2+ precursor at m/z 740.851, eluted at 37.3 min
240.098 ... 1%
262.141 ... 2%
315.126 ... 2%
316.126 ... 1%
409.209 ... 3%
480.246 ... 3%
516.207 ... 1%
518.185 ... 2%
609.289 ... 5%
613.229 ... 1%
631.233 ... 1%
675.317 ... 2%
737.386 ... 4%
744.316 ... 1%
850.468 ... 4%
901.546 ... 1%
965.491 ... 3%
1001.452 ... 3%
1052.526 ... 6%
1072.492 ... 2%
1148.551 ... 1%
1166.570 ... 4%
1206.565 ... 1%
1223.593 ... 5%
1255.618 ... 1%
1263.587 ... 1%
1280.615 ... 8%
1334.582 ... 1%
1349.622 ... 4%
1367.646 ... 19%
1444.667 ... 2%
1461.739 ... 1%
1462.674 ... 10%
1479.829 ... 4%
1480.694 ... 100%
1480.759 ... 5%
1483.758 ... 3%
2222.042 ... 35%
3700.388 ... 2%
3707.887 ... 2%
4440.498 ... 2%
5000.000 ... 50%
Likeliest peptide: [+42.0106]-ASGGNSDLKEAFDK
Probability: 0.99
Modifications: acetylation on the N-terminus
Molecular formula: C62H97N17O25
Calculated monoisotopic mass: 1479.6842 Da
Matched intensity: 59%
Protein: Uncharacterized protein (JYZ213_LOCUS37989, A0A818NK96)
Position in protein: 2-15
Peak labels:
mz,ion
1480.694,parent+
1367.646,y13+
1280.615,y12+
1052.526,y9+
1223.593,y11+
609.289,y5+
850.468,y7+
737.386,y6+
1166.570,y10+
965.491,y8+
409.209,y3+
480.246,y4+
1001.452,b10+
1072.492,b11+
262.141,y2+
675.317,y13-H2O++
1263.587,y12-NH3+
516.207,b6+
1206.565,y11-NH3+
316.126,int(SGGN)
1148.551,y10-H2O+
1334.582,b13+
744.316,b8+
631.233,b7+
240.098,b3-H2O+

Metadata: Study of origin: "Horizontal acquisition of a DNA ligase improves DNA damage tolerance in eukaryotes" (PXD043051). The sample was taken from Adineta vaga. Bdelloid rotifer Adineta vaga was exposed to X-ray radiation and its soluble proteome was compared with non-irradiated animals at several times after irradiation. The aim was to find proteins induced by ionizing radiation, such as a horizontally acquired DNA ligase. Conditions of this sample: material: whole animal soluble protein extract. The protease here was trypsin. Measured on timsTOF Pro.